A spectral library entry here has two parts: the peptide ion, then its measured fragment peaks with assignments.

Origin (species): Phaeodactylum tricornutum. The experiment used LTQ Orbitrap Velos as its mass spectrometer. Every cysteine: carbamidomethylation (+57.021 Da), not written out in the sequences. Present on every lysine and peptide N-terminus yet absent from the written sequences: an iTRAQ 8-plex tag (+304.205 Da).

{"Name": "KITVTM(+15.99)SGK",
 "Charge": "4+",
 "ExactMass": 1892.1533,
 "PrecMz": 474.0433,
 "ions": [[141.094, 9], [147.110, 10], [153.106, 21], [153.111, 13], [157.097, 14], [161.111, 10], [201.183, 27], [203.184, 14], [219.194, 33], [221.194, 22], [223.201, 12], [249.091, 9, "TM(+15.99) internal"], [284.161, 12], [305.205, 12], [311.881, 13], [317.885, 23], [362.700, 10, "y4-H2O++"], [369.257, 68, "b1++"], [378.586, 15], [384.590, 11], [411.802, 10], [425.799, 77, "b2++"], [449.039, 16], [451.315, 46, "y1+"], [453.541, 33], [453.792, 23], [454.308, 12], [467.318, 68, "b3-H2O++"], [476.323, 100, "b3++"], [508.337, 60, "y2+"], [511.860, 16], [516.852, 22, "b4-H2O++"], [525.858, 58, "b4++"], [554.366, 14], [567.376, 72, "b5-H2O++"], [576.382, 34, "b5++"], [577.357, 10, "y3-H2O+"], [595.370, 88, "y3+"], [626.905, 19], [742.405, 12, "y4+"]]}
Est. probability: 0.99

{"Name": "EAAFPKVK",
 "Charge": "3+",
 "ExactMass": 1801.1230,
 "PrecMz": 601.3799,
 "ions": [[136.076, 9], [141.093, 25], [145.109, 16], [147.110, 36], [157.097, 8], [159.104, 20], [161.111, 11], [186.087, 9], [201.183, 52], [203.184, 81], [219.194, 48], [221.194, 70], [304.211, 8], [305.205, 21, "cleaved tag"], [420.239, 20], [434.250, 30, "b1+"], [451.313, 44, "y1+"], [505.287, 22, "b2+"], [540.368, 22, "y4++"], [550.382, 15, "y2+"], [569.341, 18], [569.676, 25], [576.324, 42, "b3+"], [583.301, 25], [626.362, 11], [626.878, 10, "b6++"], [676.408, 10, "b7++"], [684.941, 13, "y7++"], [696.382, 8], [723.393, 36, "b4+"], [748.963, 10], [749.462, 100], [775.531, 11], [791.467, 41], [819.505, 28], [828.509, 38], [853.505, 13], [859.539, 9], [1079.730, 13, "y4+"], [1193.720, 13]]}
Est. probability: 0.99